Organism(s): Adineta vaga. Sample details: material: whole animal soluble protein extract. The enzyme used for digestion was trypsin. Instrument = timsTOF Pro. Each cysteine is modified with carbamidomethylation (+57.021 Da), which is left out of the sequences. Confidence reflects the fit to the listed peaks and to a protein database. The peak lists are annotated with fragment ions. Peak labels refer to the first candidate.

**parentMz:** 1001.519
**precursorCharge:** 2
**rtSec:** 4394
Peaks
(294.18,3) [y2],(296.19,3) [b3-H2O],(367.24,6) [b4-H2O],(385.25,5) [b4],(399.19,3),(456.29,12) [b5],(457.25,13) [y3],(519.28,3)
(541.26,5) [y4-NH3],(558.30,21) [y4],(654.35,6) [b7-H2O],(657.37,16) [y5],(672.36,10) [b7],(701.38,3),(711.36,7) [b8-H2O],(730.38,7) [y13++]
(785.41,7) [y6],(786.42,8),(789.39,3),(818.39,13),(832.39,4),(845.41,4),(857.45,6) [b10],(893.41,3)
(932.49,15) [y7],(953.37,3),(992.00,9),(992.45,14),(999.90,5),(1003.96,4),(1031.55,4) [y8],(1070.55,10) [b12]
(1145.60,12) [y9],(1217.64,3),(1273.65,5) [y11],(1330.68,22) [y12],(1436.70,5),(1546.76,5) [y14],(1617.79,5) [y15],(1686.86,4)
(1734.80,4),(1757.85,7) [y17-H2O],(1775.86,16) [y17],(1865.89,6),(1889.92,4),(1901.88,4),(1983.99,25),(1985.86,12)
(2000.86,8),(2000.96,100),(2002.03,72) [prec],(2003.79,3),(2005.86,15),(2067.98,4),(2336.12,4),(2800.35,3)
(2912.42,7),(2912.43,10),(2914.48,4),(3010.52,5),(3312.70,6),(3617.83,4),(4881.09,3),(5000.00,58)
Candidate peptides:
- IISAASEGGANVFQVTYFK, probability 99%
PTMs: none; Bond coverage: 14 of 18; Measured neutral mass: 2001.023 Da